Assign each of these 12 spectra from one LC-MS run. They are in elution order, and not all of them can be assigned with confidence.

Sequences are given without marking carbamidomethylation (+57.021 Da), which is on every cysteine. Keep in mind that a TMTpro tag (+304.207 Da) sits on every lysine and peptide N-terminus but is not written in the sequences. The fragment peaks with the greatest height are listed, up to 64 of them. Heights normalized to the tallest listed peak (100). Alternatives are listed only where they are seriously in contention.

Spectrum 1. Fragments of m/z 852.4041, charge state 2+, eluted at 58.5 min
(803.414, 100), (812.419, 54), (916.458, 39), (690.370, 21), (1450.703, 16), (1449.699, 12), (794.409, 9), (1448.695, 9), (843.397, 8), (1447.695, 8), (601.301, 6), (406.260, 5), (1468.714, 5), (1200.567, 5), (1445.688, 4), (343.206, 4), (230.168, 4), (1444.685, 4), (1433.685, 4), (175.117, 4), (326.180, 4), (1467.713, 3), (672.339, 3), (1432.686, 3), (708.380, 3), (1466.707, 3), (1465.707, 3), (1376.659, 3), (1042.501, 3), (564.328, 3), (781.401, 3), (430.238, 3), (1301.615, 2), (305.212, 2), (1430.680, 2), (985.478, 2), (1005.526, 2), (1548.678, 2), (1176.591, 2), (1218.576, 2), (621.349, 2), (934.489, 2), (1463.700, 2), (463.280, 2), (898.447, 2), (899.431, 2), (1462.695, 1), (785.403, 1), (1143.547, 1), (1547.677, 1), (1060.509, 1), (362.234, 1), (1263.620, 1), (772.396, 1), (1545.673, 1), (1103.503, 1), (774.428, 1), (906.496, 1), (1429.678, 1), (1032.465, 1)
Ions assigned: 175.117: y1; 305.212: whole tag; 326.180: y3-17; 343.206: y3; 406.260: b1; 430.238: y4; 463.280: b2; 564.328: b3; 601.301: y6; 621.349: b4; 672.339: y7; 690.370: b5-98; 803.414: precursor-98^2; 843.397: precursor-18^2; 898.447: y9-18; 899.431: y9-17; 916.458: y9; 934.489: b7-98; 985.478: y10-98; 1005.526: b8-98; 1032.465: b7; 1042.501: y11-98; 1103.503: b8; 1143.547: y12-98; 1176.591: b10-98; 1200.567: y13-98; 1263.620: b11-98
Candidate: TGTGS(ph)PFAGNSPAR
Conf.: near certain
Modifications: phosphorylation on S5
Calculated mass: 1702.8001 Da

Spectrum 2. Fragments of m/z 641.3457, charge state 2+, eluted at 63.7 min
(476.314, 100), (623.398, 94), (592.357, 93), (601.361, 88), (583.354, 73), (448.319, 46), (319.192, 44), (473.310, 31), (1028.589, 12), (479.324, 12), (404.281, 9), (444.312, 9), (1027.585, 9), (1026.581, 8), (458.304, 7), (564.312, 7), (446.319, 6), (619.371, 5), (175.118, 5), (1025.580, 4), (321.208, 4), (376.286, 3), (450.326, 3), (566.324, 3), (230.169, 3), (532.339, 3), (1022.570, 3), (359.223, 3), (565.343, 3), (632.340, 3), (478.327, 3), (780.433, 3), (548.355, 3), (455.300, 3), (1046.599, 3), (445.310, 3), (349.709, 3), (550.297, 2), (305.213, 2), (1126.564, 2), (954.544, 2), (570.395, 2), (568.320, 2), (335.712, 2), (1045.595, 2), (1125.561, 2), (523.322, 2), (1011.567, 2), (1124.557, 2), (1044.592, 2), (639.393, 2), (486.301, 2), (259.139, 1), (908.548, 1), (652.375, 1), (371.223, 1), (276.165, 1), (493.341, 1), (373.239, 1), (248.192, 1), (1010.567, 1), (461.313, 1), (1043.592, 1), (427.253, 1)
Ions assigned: 175.118: y1; 259.139: y2-17; 276.165: y2; 305.213: whole tag; 376.286: a1; 404.281: b1; 486.301: y4; 532.339: b2; 565.343: y5-18; 566.324: y5-17; 583.354: y5; 592.357: precursor-98^2; 601.361: b3-98; 632.340: precursor-18^2; 652.375: y6-98; 780.433: y7-98; 908.548: b6-98
Candidate: VQS(ph)PPLTR
Conf.: near certain
Modifications: phosphorylation on S3
Calculated mass: 1280.6814 Da
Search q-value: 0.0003

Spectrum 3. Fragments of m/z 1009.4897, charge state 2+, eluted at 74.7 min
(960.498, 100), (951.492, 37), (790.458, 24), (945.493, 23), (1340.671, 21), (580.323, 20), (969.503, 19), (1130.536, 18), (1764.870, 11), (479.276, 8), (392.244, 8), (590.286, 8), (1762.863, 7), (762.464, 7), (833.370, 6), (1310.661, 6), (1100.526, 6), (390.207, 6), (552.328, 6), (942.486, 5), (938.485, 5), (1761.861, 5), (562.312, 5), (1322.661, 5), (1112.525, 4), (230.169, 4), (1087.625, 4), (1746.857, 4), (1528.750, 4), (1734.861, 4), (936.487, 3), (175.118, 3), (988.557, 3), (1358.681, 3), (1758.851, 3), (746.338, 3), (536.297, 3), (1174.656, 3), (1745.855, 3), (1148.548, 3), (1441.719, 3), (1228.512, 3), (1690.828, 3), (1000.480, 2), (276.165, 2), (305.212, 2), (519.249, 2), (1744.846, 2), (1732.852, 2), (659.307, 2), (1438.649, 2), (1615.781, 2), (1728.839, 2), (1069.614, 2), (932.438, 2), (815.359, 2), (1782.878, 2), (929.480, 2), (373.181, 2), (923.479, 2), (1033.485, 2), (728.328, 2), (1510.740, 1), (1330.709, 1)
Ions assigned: 175.118: y1; 276.165: y2; 305.212: whole tag; 373.181: y3-17; 390.207: y3; 392.244: b1; 479.276: b2; 519.249: y4; 552.328: a3; 562.312: b3-18; 580.323: b3; 590.286: y5; 659.307: y6-98; 746.338: y7-98; 762.464: a5; 790.458: b5; 833.370: y8-98; 932.438: y9-98; 960.498: precursor-98^2; 988.557: b7; 1000.480: precursor-18^2; 1033.485: y10-98; 1069.614: b8-18; 1087.625: b8; 1130.536: y11-98; 1174.656: b9; 1228.512: y11; 1330.709: b11-98; 1340.671: y13-98; 1438.649: y13; 1441.719: y14-98; 1528.750: y15-98
Candidate: SSTPLPTVSSS(ph)AENTR
Conf.: likely
Other possibilities: SSTPLPTVSS(ph)SAENTR, long shot

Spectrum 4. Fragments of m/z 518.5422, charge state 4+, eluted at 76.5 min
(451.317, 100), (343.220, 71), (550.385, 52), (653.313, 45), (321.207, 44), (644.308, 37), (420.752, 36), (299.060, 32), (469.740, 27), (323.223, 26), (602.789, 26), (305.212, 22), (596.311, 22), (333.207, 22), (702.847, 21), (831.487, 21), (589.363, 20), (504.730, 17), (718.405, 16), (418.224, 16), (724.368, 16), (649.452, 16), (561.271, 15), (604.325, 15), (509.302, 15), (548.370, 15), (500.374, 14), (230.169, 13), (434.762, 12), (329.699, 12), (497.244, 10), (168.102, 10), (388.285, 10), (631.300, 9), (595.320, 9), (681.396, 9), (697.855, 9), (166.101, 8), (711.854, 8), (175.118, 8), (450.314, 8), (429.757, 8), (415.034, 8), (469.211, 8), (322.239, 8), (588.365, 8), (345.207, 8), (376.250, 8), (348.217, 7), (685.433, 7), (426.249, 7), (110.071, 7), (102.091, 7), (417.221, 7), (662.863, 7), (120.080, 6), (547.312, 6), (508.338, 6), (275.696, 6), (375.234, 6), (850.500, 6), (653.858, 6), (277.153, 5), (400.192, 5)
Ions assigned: 110.071: imm H; 275.696: y2^2; 305.212: whole tag; 451.317: y1; 469.211: b5^2; 504.730: b6^2; 550.385: y2; 561.271: b7^2; 602.789: b8-18^2; 649.452: y3; 653.313: b9-18^2; 662.863: b10-98^2; 702.847: b10-18^2; 711.854: b10^2
Candidate: HRS(ph)GDALTTVVVK
Conf.: very likely
Modifications: phosphorylation on S3
Calculated mass: 2070.1484 Da
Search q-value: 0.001

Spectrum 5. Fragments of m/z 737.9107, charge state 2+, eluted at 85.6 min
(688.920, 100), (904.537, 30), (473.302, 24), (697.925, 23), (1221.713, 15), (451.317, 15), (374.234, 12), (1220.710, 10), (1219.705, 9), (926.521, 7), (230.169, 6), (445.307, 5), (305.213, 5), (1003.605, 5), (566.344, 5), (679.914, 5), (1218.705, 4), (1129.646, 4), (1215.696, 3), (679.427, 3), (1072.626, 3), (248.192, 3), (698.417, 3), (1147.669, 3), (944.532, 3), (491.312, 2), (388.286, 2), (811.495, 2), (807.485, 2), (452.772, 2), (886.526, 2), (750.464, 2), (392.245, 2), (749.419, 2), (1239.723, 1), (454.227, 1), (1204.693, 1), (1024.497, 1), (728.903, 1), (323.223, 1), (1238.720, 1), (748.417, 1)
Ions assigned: 305.213: whole tag; 451.317: y1; 452.772: y6^2; 454.227: int PGALD; 473.302: b2-98; 566.344: y2; 679.427: y3; 688.920: precursor-98^2; 698.417: b5-98; 728.903: precursor-18^2; 750.464: y4; 807.485: y5; 811.495: b6-98; 886.526: y6-18; 904.537: y6; 926.521: b7-98; 1003.605: y7; 1024.497: b7
Candidate: S(ph)VPGALDK
Conf.: near certain
Modifications: phosphorylation on S1
Calculated mass: 1473.8089 Da
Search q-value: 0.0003

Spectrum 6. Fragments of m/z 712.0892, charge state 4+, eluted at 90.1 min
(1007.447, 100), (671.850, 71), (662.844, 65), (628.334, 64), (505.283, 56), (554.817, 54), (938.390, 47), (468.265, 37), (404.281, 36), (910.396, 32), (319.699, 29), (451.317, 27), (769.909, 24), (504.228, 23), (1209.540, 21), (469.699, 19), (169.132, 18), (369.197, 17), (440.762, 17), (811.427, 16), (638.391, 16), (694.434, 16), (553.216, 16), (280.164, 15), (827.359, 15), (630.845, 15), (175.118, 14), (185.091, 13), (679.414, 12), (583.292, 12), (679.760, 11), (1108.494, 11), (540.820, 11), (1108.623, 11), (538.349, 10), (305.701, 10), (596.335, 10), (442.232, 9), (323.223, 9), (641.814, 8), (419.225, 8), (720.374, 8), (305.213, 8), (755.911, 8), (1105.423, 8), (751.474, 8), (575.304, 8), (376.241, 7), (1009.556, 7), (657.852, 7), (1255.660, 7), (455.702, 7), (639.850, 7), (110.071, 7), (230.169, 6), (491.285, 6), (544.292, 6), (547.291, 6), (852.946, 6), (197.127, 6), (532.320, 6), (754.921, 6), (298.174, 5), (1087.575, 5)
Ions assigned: 110.071: imm H; 169.132: int PV-28; 175.118: y1; 185.091: int SP; 197.127: int PV; 280.164: int PVT-18; 298.174: int PVT; 305.213: whole tag; 319.699: b3^2; 369.197: y3; 376.241: b4^2; 404.281: b1; 440.762: b5^2; 455.702: y8-98^2; 468.265: y4; 504.228: y9-98^2; 505.283: b6^2; 553.216: y9^2; 554.817: b7^2; 583.292: y5; 628.334: b8^2; 638.391: b3; 662.844: b9-18^2; 671.850: b9^2; 720.374: b10^2; 751.474: b4; 769.909: b11^2; 811.427: b12-18^2; 827.359: y7; 910.396: y8-98; 1007.447: y9-98; 1009.556: b6; 1105.423: y9; 1108.494: y10-98; 1108.623: b7; 1209.540: y11-98; 1255.660: b8
Candidate: VPHLEEVM(ox)SPVTTPT(ph)DEDVGHR
Conf.: near certain
Modifications: oxidation on M8 and phosphorylation on T15
Calculated mass: 2844.3326 Da
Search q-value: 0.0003

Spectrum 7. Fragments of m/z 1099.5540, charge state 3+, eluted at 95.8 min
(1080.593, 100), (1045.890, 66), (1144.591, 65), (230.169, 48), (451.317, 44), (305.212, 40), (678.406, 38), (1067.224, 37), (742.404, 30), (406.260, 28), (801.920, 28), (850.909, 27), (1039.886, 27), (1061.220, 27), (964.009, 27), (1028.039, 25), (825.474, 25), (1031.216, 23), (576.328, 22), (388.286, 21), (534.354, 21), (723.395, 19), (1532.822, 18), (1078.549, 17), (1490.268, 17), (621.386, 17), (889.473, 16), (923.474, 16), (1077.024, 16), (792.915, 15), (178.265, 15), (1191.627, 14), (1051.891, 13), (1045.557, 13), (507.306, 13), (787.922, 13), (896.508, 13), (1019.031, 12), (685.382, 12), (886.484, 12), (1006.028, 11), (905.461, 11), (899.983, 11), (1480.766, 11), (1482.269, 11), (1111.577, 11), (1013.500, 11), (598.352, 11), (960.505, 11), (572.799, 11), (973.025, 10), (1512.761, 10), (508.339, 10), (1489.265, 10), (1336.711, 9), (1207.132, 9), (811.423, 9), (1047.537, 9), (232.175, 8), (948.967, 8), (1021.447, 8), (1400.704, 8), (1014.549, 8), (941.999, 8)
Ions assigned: 305.212: whole tag; 406.260: b1; 451.317: y1; 507.306: b2; 534.354: y2-64; 572.799: y8^2; 576.328: b3-98; 598.352: y2; 621.386: y3-64; 678.406: y4-64; 685.382: y3; 723.395: b4-98; 742.404: y4; 801.920: b9-98^2; 825.474: y5-64; 850.909: b9^2; 889.473: y5; 896.508: y6-64; 899.983: b11-98^2; 923.474: b6-98; 948.967: b11^2; 960.505: y6; 964.009: b12-98^2; 1021.447: b6; 1028.039: b13-98^2; 1047.537: y7; 1077.024: b13^2; 1080.593: y8-64; 1144.591: y8; 1336.711: y10-64; 1400.704: y10; 1532.822: y12-64
Candidate: TTS(ph)FAESCKPVQQPSAFGSM(ox)K
Conf.: very likely
Modifications: phosphorylation on S3 and oxidation on M20
Calculated mass: 3295.6440 Da
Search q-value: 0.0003

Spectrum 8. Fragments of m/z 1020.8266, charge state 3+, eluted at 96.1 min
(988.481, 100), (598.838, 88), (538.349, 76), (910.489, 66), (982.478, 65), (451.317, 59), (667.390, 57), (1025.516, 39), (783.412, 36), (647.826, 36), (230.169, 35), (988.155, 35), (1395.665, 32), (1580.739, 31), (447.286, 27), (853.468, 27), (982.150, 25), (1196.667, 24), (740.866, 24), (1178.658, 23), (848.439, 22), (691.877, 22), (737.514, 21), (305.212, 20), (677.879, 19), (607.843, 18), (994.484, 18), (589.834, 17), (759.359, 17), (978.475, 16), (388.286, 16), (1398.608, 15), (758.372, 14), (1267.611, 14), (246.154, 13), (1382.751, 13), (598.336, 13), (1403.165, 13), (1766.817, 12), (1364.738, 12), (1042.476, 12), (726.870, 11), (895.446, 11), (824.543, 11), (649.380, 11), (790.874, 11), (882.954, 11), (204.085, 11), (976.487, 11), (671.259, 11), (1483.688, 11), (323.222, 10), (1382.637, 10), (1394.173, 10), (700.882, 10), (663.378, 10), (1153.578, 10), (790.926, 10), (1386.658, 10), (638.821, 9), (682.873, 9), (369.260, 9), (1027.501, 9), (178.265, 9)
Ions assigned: 305.212: whole tag; 369.260: b1^2; 447.286: b3-98^2; 451.317: y1; 538.349: y2; 598.838: b6-98^2; 638.821: b6-18^2; 647.826: b6^2; 649.380: y3-18; 667.390: y3; 671.259: int PTDNQD; 691.877: b7-98^2; 737.514: b1; 740.866: b7^2; 790.874: y11^2; 790.926: b9-98^2; 824.543: b2; 848.439: b10-98^2; 853.468: y4; 910.489: y5; 1025.516: y6; 1153.578: y7; 1196.667: b6-98; 1267.611: y8; 1382.637: y9; 1382.751: b7-98; 1483.688: y10; 1580.739: y11; 1766.817: y12
Candidate: KSS(ph)TSDWPTDNQDGWESK
Conf.: very likely
Modifications: phosphorylation on S3
Calculated mass: 3059.4695 Da
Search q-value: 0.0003

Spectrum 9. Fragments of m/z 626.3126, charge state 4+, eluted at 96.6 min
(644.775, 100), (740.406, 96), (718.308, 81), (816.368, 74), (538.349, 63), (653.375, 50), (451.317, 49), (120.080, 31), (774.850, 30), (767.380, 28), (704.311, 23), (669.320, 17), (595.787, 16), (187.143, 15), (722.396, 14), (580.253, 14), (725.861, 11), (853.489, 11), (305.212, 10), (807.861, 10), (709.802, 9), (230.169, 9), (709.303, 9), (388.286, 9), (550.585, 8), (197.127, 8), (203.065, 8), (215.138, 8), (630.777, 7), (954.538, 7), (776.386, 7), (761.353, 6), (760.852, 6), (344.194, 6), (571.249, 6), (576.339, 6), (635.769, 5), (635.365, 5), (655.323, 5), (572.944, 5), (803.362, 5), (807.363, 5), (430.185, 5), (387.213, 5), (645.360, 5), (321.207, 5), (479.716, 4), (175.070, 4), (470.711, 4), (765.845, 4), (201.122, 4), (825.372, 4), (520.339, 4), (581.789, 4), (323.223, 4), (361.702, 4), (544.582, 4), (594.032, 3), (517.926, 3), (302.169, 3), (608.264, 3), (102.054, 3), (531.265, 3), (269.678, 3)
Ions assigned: 102.054: imm E; 120.080: imm F; 175.070: int SS; 187.143: int LT-28; 197.127: int LT-18; 201.122: int IS; 203.065: int SD; 215.138: int LT; 269.678: y2^2; 302.169: int TIS; 305.212: whole tag; 361.702: y4-18^2; 387.213: b4-98^2; 451.317: y1; 470.711: b5-18^2; 479.716: b5^2; 520.339: y2-18; 531.265: b7-98^2; 538.349: y2; 571.249: b7-18^2; 576.339: b2; 580.253: b7^2; 595.787: b8-98^2; 635.365: y3-18; 635.769: b8-18^2; 644.775: b8^2; 645.360: b3-98; 653.375: y3; 669.320: b9-98^2; 709.303: b9-18^2; 709.802: b9-18^2 iso1; 718.308: b9^2; 722.396: y4-18; 725.861: b10-98^2; 740.406: y4; 765.845: b10-18^2; 774.850: b10^2; 776.386: b11-98^2; 816.368: b11-18^2; 825.372: b11^2; 853.489: y5; 954.538: y6
Candidate: RDS(ph)QSSNEFLTISDSK
Conf.: likely
Other possibilities: RDSQS(ph)SNEFLTISDSK, long shot

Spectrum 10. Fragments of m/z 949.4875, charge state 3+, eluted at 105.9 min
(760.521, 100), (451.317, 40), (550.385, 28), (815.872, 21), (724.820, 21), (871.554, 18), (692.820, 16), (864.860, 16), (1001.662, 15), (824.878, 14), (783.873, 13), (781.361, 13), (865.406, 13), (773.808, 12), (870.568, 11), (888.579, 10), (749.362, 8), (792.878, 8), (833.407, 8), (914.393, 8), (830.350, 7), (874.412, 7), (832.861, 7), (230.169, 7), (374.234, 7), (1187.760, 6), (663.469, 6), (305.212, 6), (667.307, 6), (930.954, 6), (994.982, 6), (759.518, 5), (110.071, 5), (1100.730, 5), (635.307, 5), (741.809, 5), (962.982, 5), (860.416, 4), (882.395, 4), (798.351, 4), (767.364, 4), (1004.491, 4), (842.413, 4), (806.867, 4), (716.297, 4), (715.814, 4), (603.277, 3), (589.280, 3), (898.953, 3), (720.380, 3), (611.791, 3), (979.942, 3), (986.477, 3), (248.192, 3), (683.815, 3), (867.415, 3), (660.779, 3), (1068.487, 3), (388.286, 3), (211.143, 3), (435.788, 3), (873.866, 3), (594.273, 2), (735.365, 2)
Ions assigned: 110.071: imm H; 211.143: int PI; 305.212: whole tag; 451.317: y1; 550.385: y2; 603.277: b10-98^2; 663.469: y3; 667.307: b11-98^2; 716.297: b11^2; 720.380: b5-98; 724.820: b12-98^2; 760.521: y4; 773.808: b12^2; 781.361: b13-98^2; 824.878: b14-98^2; 830.350: b13^2; 864.860: b14-18^2; 867.415: b6-98; 871.554: y5-17; 873.866: b14^2; 874.412: b15-98^2; 888.579: y5; 914.393: b15-18^2; 930.954: b16-98^2; 979.942: b16^2; 994.982: b17-98^2; 1001.662: y6; 1068.487: b9-98; 1100.730: y7; 1187.760: y8
Candidate: S(ph)TSSAM(ox)GGSHQDLSVIQPIVK
Conf.: likely
Other possibilities: STS(ph)SAM(ox)GGSHQDLSVIQPIVK, long shot; STSS(ph)AM(ox)GGSHQDLSVIQPIVK, long shot

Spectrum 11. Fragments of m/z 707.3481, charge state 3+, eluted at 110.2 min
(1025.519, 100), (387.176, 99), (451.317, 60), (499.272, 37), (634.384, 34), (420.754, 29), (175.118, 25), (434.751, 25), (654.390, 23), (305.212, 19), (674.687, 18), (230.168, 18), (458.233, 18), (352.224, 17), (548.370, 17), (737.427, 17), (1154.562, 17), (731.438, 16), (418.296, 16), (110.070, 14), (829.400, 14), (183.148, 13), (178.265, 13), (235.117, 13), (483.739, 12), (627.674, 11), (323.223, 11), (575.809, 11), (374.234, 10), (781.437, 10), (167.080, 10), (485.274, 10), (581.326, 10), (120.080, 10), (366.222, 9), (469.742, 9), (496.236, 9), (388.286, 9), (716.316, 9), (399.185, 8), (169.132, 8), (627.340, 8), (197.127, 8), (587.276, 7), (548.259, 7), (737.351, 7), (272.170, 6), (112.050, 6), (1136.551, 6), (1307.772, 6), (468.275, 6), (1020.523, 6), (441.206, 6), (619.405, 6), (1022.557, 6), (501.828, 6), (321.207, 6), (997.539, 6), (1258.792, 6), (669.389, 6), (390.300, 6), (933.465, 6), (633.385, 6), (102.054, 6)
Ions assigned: 102.054: imm E; 110.070: imm H; 120.080: imm F; 169.132: int PV-28; 175.118: y1; 197.127: int PV; 235.117: int PH; 305.212: whole tag; 390.300: a1; 418.296: b1; 434.751: b5-98^2; 441.206: y4-17; 458.233: y4; 483.739: b5^2; 499.272: b6-98^2; 548.259: b6^2; 587.276: y5; 634.384: b3-98; 674.687: precursor-98^3; 716.316: y6; 731.438: b4-98; 829.400: y7; 997.539: b6-98; 1025.519: y9; 1136.551: y10-18; 1154.562: y10
Candidate: IFS(ph)PHEPVLEEPADR
Conf.: near certain
Modifications: phosphorylation on S3
Calculated mass: 2119.0312 Da
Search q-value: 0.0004

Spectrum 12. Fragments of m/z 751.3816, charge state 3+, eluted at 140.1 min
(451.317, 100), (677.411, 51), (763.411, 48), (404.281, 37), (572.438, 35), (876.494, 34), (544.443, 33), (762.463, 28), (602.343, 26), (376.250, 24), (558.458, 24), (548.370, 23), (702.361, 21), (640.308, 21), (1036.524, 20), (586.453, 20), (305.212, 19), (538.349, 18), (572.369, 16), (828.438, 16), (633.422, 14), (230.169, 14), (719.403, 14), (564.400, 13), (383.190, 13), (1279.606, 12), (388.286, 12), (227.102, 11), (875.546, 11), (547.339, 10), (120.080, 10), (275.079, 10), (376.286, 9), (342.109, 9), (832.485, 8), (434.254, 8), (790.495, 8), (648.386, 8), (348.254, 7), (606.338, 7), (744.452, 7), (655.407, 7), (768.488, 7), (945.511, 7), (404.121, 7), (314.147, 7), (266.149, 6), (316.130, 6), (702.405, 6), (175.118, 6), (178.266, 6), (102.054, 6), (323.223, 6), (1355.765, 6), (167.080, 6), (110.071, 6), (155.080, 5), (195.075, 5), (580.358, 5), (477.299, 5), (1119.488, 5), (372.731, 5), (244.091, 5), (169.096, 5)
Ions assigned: 102.054: imm E; 305.212: whole tag; 404.121: int CNE; 434.254: b1; 451.317: y1; 547.339: b2; 564.400: y2; 633.422: y3-98; 648.386: b3; 762.463: y4-98; 763.411: b4; 875.546: y5-98; 876.494: b5; 1036.524: b6; 1279.606: b8
Candidate: EITDLCNELES(ph)LK
Conf.: near certain
Modifications: phosphorylation on S11
Calculated mass: 2251.1304 Da
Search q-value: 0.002

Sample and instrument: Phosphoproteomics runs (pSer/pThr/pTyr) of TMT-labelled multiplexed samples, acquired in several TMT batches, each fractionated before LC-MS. Conditions of this sample: fraction: 6. The digestion used trypsin. Fragmentation | HCD.